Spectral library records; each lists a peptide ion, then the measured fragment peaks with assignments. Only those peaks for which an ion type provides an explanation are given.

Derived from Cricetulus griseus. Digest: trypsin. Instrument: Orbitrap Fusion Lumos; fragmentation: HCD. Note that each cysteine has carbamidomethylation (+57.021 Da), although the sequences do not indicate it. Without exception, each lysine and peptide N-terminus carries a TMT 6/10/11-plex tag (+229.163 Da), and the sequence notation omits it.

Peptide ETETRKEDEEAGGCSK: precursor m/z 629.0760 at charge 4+
230.170(100%) whole tag
359.213(9%) b1
376.277(80%) y1
444.923(11%) b7(3+)
460.260(12%) b2
463.308(47%) y2
483.265(68%) b8(3+)
569.294(28%) b10(3+)
589.304(45%) b3
592.972(10%) b11(3+)
623.338(17%) y3
624.573(18%) precursor-H2O(4+)
642.333(39%) y13(3+)
680.361(16%) y4
684.329(10%) b14(3+)
715.882(9%) b8-NH3(2+)
737.382(33%) y5
808.421(18%) y6
844.927(12%) b10-NH3(2+)
853.434(12%) b10(2+)
937.466(9%) y7
1066.507(30%) y8
Posterior probability: 99%

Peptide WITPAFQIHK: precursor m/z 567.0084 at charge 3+
120.081(72%) immonium F
169.097(10%) PA internal
230.170(97%) whole tag
257.171(48%) y2(2+)
276.134(9%) FQ internal
313.713(5%) y3(2+)
369.229(6%) y4-NH3(2+)
376.276(97%) y1
388.255(6%) a1
416.249(30%) b1
444.223(5%) PAFQ internal
501.338(5%) a2
513.335(100%) y2
529.333(37%) b2
612.370(26%) b3-H2O
626.418(21%) y3
630.381(84%) b3
737.450(6%) y4-NH3
754.477(6%) y4
770.475(17%) a5
798.471(69%) b5
917.544(15%) a6
945.539(23%) b6
1045.604(6%) a7
1069.635(7%) y7
1073.598(15%) b7
Posterior probability: 99%